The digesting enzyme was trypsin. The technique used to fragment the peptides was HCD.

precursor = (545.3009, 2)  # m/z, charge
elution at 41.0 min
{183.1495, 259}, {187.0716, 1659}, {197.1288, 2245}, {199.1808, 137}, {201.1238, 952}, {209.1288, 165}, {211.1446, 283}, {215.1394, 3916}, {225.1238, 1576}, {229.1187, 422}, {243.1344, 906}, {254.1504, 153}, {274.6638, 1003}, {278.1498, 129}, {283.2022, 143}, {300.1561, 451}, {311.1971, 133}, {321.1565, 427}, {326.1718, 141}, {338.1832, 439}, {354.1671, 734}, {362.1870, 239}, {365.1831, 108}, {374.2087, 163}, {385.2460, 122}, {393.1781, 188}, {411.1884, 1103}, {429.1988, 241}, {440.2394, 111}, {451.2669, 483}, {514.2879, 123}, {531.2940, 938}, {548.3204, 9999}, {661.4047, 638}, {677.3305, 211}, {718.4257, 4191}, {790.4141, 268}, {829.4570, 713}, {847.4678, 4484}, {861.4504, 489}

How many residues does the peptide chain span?
9 residues in total.

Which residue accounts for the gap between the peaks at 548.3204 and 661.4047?
The observed gap, 113.0843, agrees with the residue mass of leucine or isoleucine (L/I), 113.0841.

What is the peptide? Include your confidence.
ELEGLPLYR, secure, 99%

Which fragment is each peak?
338.18	y2
451.27	y3
548.32	y4
274.66	y4^2+
661.40	y5
718.43	y6
847.47	y7
243.13	b2
429.20	b4
321.16	y2-NH3
531.29	y4-NH3
829.46	y7-H2O
225.12	b2-H2O
354.17	b3-H2O
411.19	b4-H2O
215.14	a2
183.15	int. LP-CO
187.07	int. EG
211.14	int. LP
300.16	int. LEG
374.21	int. PLY

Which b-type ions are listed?
b2 and b4.

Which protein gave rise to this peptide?
Uncharacterized protein (CT1213, Q8KD42), residues 161 to 169.

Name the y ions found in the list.
y2, y3, y4, y5, y6 and y7.